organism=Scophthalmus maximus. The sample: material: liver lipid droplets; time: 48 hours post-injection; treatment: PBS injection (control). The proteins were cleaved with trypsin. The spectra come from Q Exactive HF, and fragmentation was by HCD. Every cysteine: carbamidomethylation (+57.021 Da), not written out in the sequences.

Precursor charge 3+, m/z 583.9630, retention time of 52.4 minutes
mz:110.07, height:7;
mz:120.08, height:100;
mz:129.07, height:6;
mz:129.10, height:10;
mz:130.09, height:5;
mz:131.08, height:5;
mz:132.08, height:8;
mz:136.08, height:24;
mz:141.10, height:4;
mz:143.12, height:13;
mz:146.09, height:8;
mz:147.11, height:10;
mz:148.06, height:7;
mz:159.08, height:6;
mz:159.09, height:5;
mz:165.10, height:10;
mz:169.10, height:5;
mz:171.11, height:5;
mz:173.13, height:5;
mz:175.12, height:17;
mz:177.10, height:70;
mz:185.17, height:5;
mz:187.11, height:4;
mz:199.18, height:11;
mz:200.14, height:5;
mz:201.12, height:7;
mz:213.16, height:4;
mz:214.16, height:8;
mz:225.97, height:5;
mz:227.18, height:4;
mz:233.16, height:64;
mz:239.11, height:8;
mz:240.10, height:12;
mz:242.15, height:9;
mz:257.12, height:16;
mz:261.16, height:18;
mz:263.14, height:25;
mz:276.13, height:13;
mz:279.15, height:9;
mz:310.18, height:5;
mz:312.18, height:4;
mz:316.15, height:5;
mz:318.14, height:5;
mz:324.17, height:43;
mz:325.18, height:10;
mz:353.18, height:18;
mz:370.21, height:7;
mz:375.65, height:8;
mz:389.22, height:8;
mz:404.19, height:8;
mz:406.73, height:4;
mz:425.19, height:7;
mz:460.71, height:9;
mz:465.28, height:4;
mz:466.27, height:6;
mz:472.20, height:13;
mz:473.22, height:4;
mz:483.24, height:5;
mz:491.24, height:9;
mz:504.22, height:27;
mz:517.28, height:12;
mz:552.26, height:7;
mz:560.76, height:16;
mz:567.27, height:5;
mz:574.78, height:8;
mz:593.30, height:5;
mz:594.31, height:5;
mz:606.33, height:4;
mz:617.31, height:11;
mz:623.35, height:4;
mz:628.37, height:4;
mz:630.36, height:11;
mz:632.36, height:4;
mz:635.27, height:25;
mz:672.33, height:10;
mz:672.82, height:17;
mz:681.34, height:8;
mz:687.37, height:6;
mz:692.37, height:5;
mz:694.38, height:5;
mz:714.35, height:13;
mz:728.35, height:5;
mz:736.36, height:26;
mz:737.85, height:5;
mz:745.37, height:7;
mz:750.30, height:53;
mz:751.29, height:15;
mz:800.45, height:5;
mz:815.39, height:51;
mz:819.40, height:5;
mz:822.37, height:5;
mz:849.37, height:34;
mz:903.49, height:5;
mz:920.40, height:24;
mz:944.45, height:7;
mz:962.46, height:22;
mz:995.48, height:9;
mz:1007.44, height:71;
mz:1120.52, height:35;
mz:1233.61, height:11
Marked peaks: 110.07: H immonium | 120.08: F immonium | 131.08: internal SA-28 | 136.08: Y immonium | 143.12: internal AV-28 | 159.08: internal SA | 171.11: internal AV | 173.13: internal IS-28 | 175.12: y1 | 199.18: internal II-28 | 201.12: internal IS | 214.16: internal QI-28 | 227.18: internal II | 233.16: a2 | 242.15: internal QI | 257.12: internal QQ | 261.16: b2 | 276.13: internal FQ | 312.18: y2 | 318.14: y4^2 | 370.21: internal QQI | 375.65: y5^2 | 389.22: b3 | 404.19: internal FQQ | 425.19: y6^2 | 460.71: y7^2 | 472.20: y3 | 504.22: y8^2 | 517.28: b4 | 560.76: y9^2 | 617.31: y10^2 | 630.36: b5 | 635.27: y4 | 672.33: y11-18^2 | 672.82: y11-17^2 | 681.34: y11^2 | 736.36: y12-18^2 | 745.37: y12^2 | 750.30: y5 | 849.37: y6 | 920.40: y7 | 1007.44: y8 | 1120.52: y9 | 1233.61: y10
Sequences that fit:
#1 LFQQIISAVDYCHR [99%]
Modified residues: only the fixed ones | Calculated mass: 1748.8668 Da | Explained intensity: 59% | Bond coverage: 12 of 13 | Measured neutral mass: 1748.867 Da | Order taken from the database: L1-F2